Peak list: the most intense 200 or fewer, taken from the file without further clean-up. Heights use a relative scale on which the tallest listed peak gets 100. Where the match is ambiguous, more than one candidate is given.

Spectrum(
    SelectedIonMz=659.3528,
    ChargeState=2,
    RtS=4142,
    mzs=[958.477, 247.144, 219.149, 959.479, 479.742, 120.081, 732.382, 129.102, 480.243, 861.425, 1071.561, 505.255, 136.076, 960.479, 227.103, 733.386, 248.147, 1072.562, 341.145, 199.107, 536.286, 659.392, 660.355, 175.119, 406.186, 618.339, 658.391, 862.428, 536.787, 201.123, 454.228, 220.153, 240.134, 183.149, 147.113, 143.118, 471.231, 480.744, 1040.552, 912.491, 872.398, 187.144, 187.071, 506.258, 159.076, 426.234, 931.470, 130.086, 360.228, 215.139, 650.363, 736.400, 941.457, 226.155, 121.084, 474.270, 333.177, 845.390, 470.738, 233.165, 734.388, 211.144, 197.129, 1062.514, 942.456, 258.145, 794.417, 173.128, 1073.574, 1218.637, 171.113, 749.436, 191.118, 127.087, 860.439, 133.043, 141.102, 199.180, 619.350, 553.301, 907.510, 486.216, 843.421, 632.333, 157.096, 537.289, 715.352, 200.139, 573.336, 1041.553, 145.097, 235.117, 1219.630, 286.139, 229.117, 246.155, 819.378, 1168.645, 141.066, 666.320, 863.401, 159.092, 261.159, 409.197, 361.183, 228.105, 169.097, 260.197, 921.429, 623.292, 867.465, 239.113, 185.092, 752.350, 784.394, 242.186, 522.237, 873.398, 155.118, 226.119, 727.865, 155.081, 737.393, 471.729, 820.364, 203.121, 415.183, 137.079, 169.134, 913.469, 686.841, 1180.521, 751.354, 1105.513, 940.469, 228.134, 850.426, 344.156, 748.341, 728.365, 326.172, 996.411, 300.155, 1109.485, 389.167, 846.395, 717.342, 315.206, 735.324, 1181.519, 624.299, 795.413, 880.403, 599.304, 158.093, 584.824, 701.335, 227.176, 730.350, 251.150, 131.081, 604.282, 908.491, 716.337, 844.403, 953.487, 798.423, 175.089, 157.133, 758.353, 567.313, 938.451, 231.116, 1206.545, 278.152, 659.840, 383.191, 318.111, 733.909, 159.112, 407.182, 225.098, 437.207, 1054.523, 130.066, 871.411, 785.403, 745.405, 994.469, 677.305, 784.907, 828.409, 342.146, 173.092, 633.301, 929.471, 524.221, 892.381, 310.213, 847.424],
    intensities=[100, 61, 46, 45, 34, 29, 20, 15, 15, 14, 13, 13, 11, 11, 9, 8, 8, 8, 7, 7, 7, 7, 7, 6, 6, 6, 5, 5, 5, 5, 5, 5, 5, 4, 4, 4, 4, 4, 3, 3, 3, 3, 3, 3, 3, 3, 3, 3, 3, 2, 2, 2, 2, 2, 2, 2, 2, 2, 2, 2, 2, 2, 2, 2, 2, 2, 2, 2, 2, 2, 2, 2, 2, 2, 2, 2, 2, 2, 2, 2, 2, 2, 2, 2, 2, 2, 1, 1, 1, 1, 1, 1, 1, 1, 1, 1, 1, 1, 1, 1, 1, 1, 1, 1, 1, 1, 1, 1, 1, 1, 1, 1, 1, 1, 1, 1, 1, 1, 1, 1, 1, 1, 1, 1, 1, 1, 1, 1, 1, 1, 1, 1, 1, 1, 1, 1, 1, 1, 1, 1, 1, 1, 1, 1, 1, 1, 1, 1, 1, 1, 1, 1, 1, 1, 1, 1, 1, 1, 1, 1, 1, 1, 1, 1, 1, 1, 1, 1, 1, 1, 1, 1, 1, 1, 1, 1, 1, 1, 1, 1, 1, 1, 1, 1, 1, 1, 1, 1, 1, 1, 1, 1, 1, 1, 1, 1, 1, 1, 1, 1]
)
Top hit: VFLPENIVC[+57.0215]AR, very strong
Mods: carbamidomethylation on C9; Calculated monoisotopic mass: 1316.6911 Da; Mass error: -0.0 ppm; Matched intensity: 70%; Bond coverage: 10 of 10; From protein: LRRCT domain-containing protein (LOC127367924, A0A8C4H426); Location: 301-311; Observed mass: 1316.691 Da; Stretches of unproven order: none
Marked peaks: imm. F at 120.081, imm. F isotope at 121.084, imm. C(cam) at 133.043, y1-NH3 at 158.093, y1 at 175.119, int(LP-CO) at 183.149, int(PE-CO) at 199.107, int(NI-CO) at 200.139, int(LP) at 211.144, a2 at 219.149, a2 isotope at 220.153, int(PE) at 227.103, int(PE) isotope at 228.105, int(NI) at 228.134, int(FL-CO) at 233.165, y2 at 246.155, b2 at 247.144, b2 isotope at 248.147, int(FL) at 261.159, int(PEN) at 341.145, int(PEN) isotope at 342.146, b3 at 360.228, y3 at 406.186, int(LPEN) at 454.228, y8-H2O++ at 470.738, y8-NH3++ at 471.231, y8-NH3++ isotope at 471.729, y8++ at 479.742, y8++ isotope at 480.243, y8++ 2nd isotope at 480.744, y4 at 505.255, y4 isotope at 506.258, y9++ at 536.286, y9++ isotope at 536.787, y9++ 2nd isotope at 537.289, int(PENIV) at 553.301, y5 at 618.339, y6-NH3 at 715.352, y6 at 732.382, y6 isotope at 733.386, y6 2nd isotope at 734.388, y7-H2O at 843.421, y7-NH3 at 844.403, y7 at 861.425, y7 isotope at 862.428, y8-H2O at 940.469, y8-NH3 at 941.457, y8-NH3 isotope at 942.456, y8 at 958.477, y8 isotope at 959.479, y8 2nd isotope at 960.479, y9 at 1071.561, y9 isotope at 1072.562, y9 2nd isotope at 1073.574, y10 at 1218.637, y10 isotope at 1219.630

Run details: The sample originates from Dicentrarchus labrax. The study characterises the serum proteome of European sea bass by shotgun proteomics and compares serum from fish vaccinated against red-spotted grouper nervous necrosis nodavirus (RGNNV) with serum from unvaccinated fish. Proteins were subjected to digestion with trypsin. The instrument was Orbitrap Exploris 480.